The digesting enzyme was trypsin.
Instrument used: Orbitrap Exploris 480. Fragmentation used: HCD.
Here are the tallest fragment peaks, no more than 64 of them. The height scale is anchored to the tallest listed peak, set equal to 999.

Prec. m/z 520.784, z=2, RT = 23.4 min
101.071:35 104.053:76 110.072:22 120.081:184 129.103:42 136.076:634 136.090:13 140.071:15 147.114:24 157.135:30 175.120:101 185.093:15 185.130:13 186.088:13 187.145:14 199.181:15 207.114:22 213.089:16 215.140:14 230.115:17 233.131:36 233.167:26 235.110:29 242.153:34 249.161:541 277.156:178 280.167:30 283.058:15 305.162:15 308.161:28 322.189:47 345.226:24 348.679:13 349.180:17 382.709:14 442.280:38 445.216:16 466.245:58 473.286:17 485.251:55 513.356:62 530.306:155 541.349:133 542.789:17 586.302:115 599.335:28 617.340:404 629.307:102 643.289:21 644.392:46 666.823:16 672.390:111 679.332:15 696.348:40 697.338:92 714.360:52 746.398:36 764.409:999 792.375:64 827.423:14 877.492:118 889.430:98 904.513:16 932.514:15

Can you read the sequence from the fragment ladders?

The precursor ion (m/z 520.784, charge 2+) has a neutral mass of 1039.553 Da.

The y series goes from the C-terminus, and its starting value is water plus a proton (19.018):
y1 175.120: +156.102 = R
y3 345.226: +170.106 = maybe A + V, or G + L/I; order not shown
y4 473.286: +128.060 = Q
y5 530.306: +57.020 = G
y6 617.340: +87.034 = S
y7 764.409: +147.069 = F
y8 877.492: +113.083 = L/I
Remaining mass between the last y ion and MH+: 163.07 = Y

These steps get as far as YLFSGQ[170.106 Da]R, leaving the gaps open. Each L may be isoleucine.

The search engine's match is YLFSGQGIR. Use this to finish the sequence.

170.106: GI, 170.106 by calculation
Peptide mass: 1039.545 Da (calculated).

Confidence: 0.99
Matched peaks:
y7	764.41
immonium Y	136.08
a2	249.16
y6	617.34
immonium F	120.08
b2	277.16
y5	530.31
y8	877.49
y1	175.12
y7-H2O	746.40
immonium Q	101.07
internal FS	235.11
y6-H2O	599.34
y3	345.23
internal FS-CO	207.11
y4	473.29
y7++	382.71
internal GQ	186.09
Probable co-eluting peptide: RITAVMPYYGYAR, charge 3, m/z 520.94; its peaks: b4 442.28, y4 466.25, b5 541.35, y5 629.31, b6 672.39, y6 792.38, y7 889.43, b8 932.51